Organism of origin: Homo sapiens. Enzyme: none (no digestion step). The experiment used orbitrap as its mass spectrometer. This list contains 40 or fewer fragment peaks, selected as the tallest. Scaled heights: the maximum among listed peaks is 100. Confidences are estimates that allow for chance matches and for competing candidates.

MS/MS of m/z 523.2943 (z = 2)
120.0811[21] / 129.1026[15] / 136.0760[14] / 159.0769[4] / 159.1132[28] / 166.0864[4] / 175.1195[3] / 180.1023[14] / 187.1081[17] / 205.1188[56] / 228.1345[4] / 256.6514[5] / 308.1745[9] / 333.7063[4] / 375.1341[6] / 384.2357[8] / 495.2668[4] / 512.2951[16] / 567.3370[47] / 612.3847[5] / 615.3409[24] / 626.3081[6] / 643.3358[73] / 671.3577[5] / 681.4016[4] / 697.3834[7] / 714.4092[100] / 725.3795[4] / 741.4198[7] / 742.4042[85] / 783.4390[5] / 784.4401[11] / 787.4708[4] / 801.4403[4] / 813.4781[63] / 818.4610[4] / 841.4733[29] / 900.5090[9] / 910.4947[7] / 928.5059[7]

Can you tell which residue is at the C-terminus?
V = valine.

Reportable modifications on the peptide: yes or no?
Modifications to report: none.

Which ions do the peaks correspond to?
y2-H2O+ = 187.11, y2+ = 205.12, b2+ = 228.13, b4++ = 256.65, b3+ = 384.24, b4-NH3+ = 495.27, b4+ = 512.30, a5+ = 615.34, b5-NH3+ = 626.31, b5+ = 643.34, a6+ = 714.41, b6-NH3+ = 725.38, b6+ = 742.40, a7+ = 813.48, y7+ = 818.46, b7+ = 841.47, a8+ = 900.51, b8-H2O+ = 910.49, b8+ = 928.51

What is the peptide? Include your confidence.
VQRQMVVSV (99%)

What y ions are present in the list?
y2 and y7.

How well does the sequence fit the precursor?
The m/z calculates to 523.2948, so the error is -0.9 ppm.

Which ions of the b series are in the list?
b2, b3, b4, b5, b6, b7 and b8.